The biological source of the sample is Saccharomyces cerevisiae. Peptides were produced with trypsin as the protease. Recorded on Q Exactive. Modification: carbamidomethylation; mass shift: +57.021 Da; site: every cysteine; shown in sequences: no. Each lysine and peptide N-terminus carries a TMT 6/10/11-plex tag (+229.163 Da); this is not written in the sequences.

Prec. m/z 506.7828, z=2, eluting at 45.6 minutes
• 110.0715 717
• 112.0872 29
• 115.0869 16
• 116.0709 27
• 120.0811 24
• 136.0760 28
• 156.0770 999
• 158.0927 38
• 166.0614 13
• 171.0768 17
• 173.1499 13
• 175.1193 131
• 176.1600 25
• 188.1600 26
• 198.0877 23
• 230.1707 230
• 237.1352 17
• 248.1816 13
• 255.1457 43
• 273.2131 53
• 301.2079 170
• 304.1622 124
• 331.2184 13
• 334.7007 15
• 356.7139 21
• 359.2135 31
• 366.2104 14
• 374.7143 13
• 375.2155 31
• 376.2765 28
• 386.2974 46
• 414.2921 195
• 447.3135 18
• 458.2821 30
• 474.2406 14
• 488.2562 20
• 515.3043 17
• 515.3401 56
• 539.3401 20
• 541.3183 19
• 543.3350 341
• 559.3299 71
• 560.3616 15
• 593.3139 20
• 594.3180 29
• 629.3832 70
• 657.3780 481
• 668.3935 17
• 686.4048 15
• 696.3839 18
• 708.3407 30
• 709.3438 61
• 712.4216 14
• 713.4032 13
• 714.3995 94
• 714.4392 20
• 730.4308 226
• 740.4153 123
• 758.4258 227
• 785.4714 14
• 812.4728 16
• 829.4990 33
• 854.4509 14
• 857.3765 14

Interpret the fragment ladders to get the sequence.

For precursor m/z 506.7828 and charge 2+: neutral mass 1011.551 Da.

Reading the b ions from the N-terminus, with a proton (1.007) as the start:
b1 301.2079: +300.2006 = A with the terminal +229.16
b2 414.2921: +113.0842 = L/I
b3 543.3350: +129.0429 = E
b4 657.3780: +114.0430 = N
b5 758.4258: +101.0478 = T
Last b ion to MH+ minus water: 236.12 = a mass that would fit H + V

Partial sequence: ALENT[gap 236.12]. Read L as L or I.

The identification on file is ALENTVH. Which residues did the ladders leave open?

Gap 236.12 -> VH (236.127)
The peptide's calculated mass is 1011.555 Da.

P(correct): 0.98
What each peak is:
110.0715  immonium H
156.0770  y1
230.1707  intact tag
237.1352  y2-H2O
255.1457  y2
273.2131  a1
301.2079  b1
386.2974  a2
414.2921  b2
515.3401  a3
543.3350  b3
629.3832  a4
657.3780  b4
730.4308  a5
740.4153  b5-H2O
758.4258  b5